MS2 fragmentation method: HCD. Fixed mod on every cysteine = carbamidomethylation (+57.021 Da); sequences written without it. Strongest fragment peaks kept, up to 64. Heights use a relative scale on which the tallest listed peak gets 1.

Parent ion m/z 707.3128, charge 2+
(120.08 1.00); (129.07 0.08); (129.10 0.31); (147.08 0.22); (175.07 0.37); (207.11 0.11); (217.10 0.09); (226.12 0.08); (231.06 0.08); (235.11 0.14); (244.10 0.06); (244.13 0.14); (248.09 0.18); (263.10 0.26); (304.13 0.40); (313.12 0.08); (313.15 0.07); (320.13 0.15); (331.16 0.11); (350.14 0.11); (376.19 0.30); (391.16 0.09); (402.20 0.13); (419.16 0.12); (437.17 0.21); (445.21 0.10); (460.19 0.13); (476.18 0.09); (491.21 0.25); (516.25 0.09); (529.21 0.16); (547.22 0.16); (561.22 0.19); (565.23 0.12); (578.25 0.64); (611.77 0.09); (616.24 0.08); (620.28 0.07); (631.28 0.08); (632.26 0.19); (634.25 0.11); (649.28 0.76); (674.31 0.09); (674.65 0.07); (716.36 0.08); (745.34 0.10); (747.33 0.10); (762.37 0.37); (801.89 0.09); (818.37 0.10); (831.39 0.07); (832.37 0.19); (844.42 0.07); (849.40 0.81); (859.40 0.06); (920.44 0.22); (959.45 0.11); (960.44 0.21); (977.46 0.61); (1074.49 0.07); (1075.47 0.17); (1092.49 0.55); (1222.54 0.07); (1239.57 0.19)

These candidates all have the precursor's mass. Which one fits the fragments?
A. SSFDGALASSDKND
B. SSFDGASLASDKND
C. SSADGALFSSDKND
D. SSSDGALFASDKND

B, sequence SSFDGASLASDKND. Matched b and y ions by option: 13 for A, 15 for B, 7 for C and 8 for D.

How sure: 0.99
Labelled peaks: 248.09 y(2)+ | 376.19 y(3)+ | 491.21 y(4)+ | 578.25 y(5)+ | 649.28 y(6)+ | 762.37 y(7)+ | 849.40 y(8)+ | 920.44 y(9)+ | 977.46 y(10)+ | 1092.49 y(11)+ | 1239.57 y(12)+ | 620.28 y(12)++ | 175.07 b(2)+ | 437.17 b(4)+ | 565.23 b(6)+ | 231.06 y(2)-NH3+ | 561.22 y(5)-NH3+ | 631.28 y(6)-H2O+ | 632.26 y(6)-NH3+ | 745.34 y(7)-NH3+ | 831.39 y(8)-H2O+ | 832.37 y(8)-NH3+ | 959.45 y(10)-H2O+ | 960.44 y(10)-NH3+ | 1074.49 y(11)-H2O+ | 1075.47 y(11)-NH3+ | 1222.54 y(12)-NH3+ | 611.77 y(12)-NH3++ | 304.13 b(3)-H2O+ | 419.16 b(4)-H2O+ | 476.18 b(5)-H2O+ | 547.22 b(6)-H2O+ | 634.25 b(7)-H2O+ | 747.33 b(8)-H2O+ | 818.37 b(9)-H2O+ | 147.08 a(2)+ | 129.07 GA internal | 207.11 SF-CO internal | 217.10 SF-H2O internal | 235.11 SF internal | 244.10 DGA internal | 244.13 DK internal | 263.10 FD internal | 313.15 SDK-H2O internal | 320.13 FDG internal | 331.16 SDK internal | 350.14 SFD internal | 391.16 FDGA internal | 402.20 ASDK internal | 445.21 SDKN internal | 120.08 Imm-F